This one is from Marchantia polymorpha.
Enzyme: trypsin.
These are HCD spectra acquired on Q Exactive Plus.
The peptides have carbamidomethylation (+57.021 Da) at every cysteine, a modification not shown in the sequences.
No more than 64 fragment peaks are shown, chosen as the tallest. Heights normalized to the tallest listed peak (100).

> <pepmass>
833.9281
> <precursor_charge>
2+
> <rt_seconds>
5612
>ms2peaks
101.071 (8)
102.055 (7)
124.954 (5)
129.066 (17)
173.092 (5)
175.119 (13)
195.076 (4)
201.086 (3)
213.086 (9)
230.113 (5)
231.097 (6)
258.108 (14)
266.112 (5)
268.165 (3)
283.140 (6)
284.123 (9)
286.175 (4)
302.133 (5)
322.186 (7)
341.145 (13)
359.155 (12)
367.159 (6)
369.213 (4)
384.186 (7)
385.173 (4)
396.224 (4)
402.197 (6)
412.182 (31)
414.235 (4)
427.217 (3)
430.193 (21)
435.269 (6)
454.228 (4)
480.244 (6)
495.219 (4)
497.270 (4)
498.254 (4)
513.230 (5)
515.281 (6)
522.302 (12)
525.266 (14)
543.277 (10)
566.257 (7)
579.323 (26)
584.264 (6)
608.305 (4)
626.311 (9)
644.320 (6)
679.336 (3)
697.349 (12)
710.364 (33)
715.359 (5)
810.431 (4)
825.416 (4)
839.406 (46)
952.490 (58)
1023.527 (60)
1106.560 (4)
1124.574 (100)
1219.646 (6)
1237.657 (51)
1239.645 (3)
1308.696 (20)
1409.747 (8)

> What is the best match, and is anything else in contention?
1. GAETALTALEMGSLFR [0.99]

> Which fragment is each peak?
- 101.071: a2
- 102.055: imm. E
- 129.066: b2
- 173.092: int TA
- 175.119: y1
- 201.086: int AE
- 213.086: int ET-H2O
- 230.113: a3
- 231.097: int ET
- 258.108: b3
- 268.165: int TAL-H2O
- 284.123: int AET-H2O
- 286.175: int TAL
- 302.133: int AET
- 322.186: y2
- 341.145: b4-H2O
- 359.155: b4
- 402.197: a5
- 412.182: b5-H2O
- 430.193: b5
- 435.269: y3
- 515.281: a6
- 522.302: y4
- 525.266: b6-H2O
- 543.277: b6
- 579.323: y5
- 626.311: b7-H2O
- 644.320: b7
- 697.349: b8-H2O
- 710.364: y6
- 715.359: b8
- 810.431: b9-H2O
- 825.416: precursor-NH3²⁺
- 839.406: y7
- 952.490: y8
- 1023.527: y9
- 1106.560: y10-H2O
- 1124.574: y10
- 1219.646: y11-H2O
- 1237.657: y11
- 1308.696: y12
- 1409.747: y13

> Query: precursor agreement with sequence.
theoretical_mz=833.9271; error=+1.2 ppm.

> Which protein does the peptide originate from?
6,7-dimethyl-8-ribityllumazine synthase (AXG93_3042s1060, A0A176VSP5), residues 207 to 222.

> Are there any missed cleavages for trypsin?
None present.